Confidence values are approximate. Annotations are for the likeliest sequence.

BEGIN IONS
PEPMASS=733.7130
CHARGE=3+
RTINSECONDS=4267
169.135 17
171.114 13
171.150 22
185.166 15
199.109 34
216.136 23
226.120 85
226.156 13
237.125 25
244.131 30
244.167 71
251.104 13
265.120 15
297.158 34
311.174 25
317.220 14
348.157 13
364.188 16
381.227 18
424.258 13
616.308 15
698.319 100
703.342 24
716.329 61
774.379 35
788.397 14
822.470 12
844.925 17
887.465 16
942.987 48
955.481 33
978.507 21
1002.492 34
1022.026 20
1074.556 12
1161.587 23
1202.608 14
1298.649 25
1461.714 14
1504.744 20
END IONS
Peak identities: y2 +PK = 244.167 | y3 +H = 381.227 | y7 = 822.470 | y9 +HD = 1074.556 | y10 +S = 1161.587 | y11 +H = 1298.649 | y12 +Y = 1461.714 | y14^2 +NL = 844.925 | y16^2 +PV = 942.987 | y17^2 +A = 978.507 | y18^2 +S = 1022.026 | b2 +(cam)-VS = 244.131 | y2-18 = 226.156 | b2-18 = 226.120 | b3-18 = 297.158 | a2 = 216.136 | int(PVN) = 311.174 | int(PVNL) = 424.258
Peptide: (cam)-VSAPVNLYHSHDAWLAHPK
Match confidence: good
Calculated monoisotopic mass: 2198.1021 Da; Share of listed intensity explained: 47%; Bond coverage: 11 of 18; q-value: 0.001; Source protein: Egg-specific protein (693022, Q17219); Position in protein: 490-508; Taxon: Bombyx mori; Neutral mass: 2198.117 Da; Order not fixed by the main ion series: P4-V5, N6-L7, H11-D12, A13-A16, P18-K19

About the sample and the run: Organism(s): Bombyx mori. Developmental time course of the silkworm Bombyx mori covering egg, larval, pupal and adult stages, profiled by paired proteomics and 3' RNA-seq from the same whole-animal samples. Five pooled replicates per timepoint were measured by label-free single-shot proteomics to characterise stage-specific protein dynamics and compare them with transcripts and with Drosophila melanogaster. The sample: material: whole animal; time: egg, freshly laid (white); stage: egg. Digestion was done with trypsin. Which instrument and fragmentation? Orbitrap Exploris 480 and HCD.